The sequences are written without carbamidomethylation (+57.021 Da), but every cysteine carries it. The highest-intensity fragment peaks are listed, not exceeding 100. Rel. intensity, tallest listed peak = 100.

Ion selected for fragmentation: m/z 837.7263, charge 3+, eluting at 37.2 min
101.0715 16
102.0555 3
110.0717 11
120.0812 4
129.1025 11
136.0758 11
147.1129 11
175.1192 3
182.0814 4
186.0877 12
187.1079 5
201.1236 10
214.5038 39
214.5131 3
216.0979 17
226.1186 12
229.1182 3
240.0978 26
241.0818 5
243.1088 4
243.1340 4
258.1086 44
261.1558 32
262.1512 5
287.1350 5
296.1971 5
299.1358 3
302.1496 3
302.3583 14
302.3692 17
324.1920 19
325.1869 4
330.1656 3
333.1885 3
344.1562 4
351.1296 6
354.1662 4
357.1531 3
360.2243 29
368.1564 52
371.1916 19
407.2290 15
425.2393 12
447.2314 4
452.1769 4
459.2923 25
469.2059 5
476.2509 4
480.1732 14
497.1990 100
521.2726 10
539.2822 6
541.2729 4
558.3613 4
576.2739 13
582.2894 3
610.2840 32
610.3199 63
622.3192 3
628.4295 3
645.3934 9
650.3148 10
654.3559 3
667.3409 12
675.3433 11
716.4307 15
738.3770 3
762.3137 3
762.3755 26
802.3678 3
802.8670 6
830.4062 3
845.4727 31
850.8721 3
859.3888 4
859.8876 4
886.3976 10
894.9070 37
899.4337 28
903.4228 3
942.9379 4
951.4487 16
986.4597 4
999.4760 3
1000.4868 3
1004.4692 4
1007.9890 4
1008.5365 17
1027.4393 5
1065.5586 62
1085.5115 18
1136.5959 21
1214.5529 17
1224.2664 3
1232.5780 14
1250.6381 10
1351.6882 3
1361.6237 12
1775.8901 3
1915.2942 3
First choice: [Gln->pyro-Glu]-QQQELIANNQFEWHSVENASR
Conf.: very high
Alternatives: none
Mods: cyclisation to pyroglutamate on the N-terminus
Formula: C108H159N33O37
Calculated mass: 2510.1575 Da
Error: -0.2 ppm
Share of listed intensity explained: 42%
Stretches of unproven order: Q1-Q2, N9-Q10
Explained peaks:
m/z 101.0715: imm(Q)
m/z 102.0555: imm(E)
m/z 110.0717: imm(H)
m/z 120.0812: imm(F)
m/z 175.1192: y1
m/z 240.0978: b2
m/z 262.1512: y2
m/z 333.1885: y3
m/z 351.1296: b3-NH3
m/z 357.1531: int NNQ
m/z 368.1564: b3
m/z 371.1916: int QEL
m/z 447.2314: y4
m/z 469.2059: a4
m/z 480.1732: b4-NH3
m/z 497.1990: b4
m/z 576.2739: y5
m/z 582.2894: a5
m/z 610.2840: b5
m/z 675.3433: y6
m/z 762.3755: y7
m/z 802.3678: y13++
m/z 802.8670: y13++ M+1
m/z 850.8721: y14-NH3++
m/z 859.3888: y14++
m/z 859.8876: y14++ M+1
m/z 886.3976: y15-NH3++
m/z 894.9070: y15++
m/z 899.4337: y8
m/z 942.9379: y16-NH3++
m/z 951.4487: y16++
m/z 999.4760: y17-NH3++
m/z 1007.9890: y17++
m/z 1085.5115: y9
m/z 1214.5529: y10
m/z 1361.6237: y11

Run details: The sample comes from Legionella pneumophila. The proteins had been digested by trypsin. The fragmentation method was HCD, and the measurements were made on Q Exactive.